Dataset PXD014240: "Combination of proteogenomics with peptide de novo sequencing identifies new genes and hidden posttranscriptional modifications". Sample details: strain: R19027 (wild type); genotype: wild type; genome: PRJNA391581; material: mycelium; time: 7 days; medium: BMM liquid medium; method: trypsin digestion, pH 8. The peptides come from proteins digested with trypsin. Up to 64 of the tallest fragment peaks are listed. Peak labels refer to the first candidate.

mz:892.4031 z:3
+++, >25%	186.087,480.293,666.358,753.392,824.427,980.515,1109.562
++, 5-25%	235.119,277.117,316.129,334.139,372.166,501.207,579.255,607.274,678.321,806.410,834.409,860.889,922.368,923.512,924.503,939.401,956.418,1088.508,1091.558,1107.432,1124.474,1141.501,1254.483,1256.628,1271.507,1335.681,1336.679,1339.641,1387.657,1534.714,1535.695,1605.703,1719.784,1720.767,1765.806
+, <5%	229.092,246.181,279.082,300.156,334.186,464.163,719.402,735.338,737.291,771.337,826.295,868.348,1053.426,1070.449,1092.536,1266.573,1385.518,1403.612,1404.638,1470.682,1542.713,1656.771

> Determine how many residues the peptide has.
Residues: 24.

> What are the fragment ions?
186.09 b2, 229.09 internal NN, 235.12 internal PH, 246.18 y2, 277.12 internal FE, 279.08 internal M[Oxidation]M, 316.13 internal WE, 334.14 internal FEG, 334.19 internal PHV, 372.17 b3, 464.16 internal NAM[Oxidation]M, 480.29 y4, 501.21 b4, 666.36 y6, 753.39 y7, 806.41 y8-H2O, 824.43 y8, 939.40 b8-NH3, 956.42 b8, 980.52 y10, 1053.43 b9-NH3, 1091.56 y11-H2O, 1092.54 y11-NH3, 1109.56 y11, 1124.47 b10-NH3, 1141.50 b10, 1256.63 y12, 1271.51 b11-NH3, 1387.66 y13, 1534.71 y14, 1719.78 y16

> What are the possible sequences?
GQWENNNLNAM[Oxidation]MFEGVASGEPHVK
Probability: 95%
Other contenders: none in contention

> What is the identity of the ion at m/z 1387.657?
The signal at m/z 1387.657 corresponds to y13, namely the last 13 residues (MFEGVASGEPHVK), charge 1+.

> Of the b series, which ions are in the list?
b2, b3, b4, b8 and b10.

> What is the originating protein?
Alpha-mannosidase (SMACR_00353, A0A8S8ZHH8), residues 42 to 65.

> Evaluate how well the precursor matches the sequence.
The theoretical value, m/z 892.4041, yields a relative error of -1.1 ppm.